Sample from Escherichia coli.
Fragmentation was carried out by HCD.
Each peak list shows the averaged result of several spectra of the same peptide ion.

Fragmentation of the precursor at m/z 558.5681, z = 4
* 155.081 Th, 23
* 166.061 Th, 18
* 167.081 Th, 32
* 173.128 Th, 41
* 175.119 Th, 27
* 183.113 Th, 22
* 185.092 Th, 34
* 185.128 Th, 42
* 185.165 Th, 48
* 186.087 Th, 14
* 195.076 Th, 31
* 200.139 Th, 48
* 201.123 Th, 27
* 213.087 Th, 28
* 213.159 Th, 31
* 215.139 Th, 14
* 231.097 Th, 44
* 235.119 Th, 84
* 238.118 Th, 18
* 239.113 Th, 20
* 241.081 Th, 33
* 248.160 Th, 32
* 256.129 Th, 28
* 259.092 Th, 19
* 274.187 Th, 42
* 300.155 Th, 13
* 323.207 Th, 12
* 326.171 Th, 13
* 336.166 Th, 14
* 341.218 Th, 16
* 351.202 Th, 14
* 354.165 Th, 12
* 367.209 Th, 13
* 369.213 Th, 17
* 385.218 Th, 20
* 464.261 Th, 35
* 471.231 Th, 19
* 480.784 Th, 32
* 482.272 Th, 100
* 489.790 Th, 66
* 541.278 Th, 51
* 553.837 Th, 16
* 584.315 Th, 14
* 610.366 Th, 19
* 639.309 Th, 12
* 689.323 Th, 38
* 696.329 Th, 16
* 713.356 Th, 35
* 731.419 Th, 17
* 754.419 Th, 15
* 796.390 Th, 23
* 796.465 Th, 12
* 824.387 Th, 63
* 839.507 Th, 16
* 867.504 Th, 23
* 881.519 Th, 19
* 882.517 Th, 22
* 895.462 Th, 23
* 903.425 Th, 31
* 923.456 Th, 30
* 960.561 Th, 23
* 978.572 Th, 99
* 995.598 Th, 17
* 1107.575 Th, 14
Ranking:
  EEIERGQVLAKPGTIKPHTK - high, 90%
Annotated peaks:
  482.272 y4
  978.572 y9
  489.790 y9²⁺
  824.387 b7-H2O
  231.097 a2
  464.261 y4-H2O
  241.081 b2-H2O
  248.160 y2
  480.784 y9-H2O²⁺
  923.456 b8-H2O
  256.129 int. PGT
  960.561 y9-H2O
  385.218 y3
  610.366 y5
  259.092 b2
  881.519 y8
  471.231 int. ERGQ
  238.118 int. PGT-H2O
  369.213 int. PGTI
  696.329 b6-H2O
  553.837 y10²⁺
  341.218 int. QVL
  336.166 int. PHT
  1107.575 b10-H2O
  367.209 y3-H2O
  354.165 b3-H2O
  639.309 b5-H2O